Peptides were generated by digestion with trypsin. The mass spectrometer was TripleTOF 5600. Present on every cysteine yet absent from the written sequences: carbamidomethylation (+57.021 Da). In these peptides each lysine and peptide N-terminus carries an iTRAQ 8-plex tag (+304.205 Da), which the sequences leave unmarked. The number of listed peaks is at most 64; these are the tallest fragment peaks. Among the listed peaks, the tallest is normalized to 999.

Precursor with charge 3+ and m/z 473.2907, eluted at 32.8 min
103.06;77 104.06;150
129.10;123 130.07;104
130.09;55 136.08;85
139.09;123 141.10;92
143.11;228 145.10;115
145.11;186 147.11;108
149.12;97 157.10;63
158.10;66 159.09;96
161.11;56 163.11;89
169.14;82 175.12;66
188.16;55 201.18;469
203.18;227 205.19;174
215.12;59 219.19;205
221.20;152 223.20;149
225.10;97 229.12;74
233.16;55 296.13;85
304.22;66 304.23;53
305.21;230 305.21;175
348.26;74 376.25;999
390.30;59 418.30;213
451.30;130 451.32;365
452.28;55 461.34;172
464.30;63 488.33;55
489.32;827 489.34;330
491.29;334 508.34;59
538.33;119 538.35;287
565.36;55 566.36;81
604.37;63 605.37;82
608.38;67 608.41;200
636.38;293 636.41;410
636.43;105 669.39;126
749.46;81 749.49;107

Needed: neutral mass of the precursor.
1416.850 Da, i.e. (m/z − 1.00728) × 3.

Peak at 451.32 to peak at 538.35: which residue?
Between the peaks lies a gap of 87.03, matching serine (S), for which the residue mass is 87.03.

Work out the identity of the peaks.
| m/z | ion |
|---|---|
| 376.25 | b(1) |
| 636.41 | b(3) |
| 451.32 | y(1) |
| 538.35 | y(2) |
| 305.21 | whole tag |
| 608.41 | a(3) |
| 461.34 | a(2) |
| 104.06 | imm(M) |
| 669.39 | y(3) |
| 749.49 | b(4) |
| 348.26 | a(1) |

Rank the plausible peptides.
ALFLMSK (high)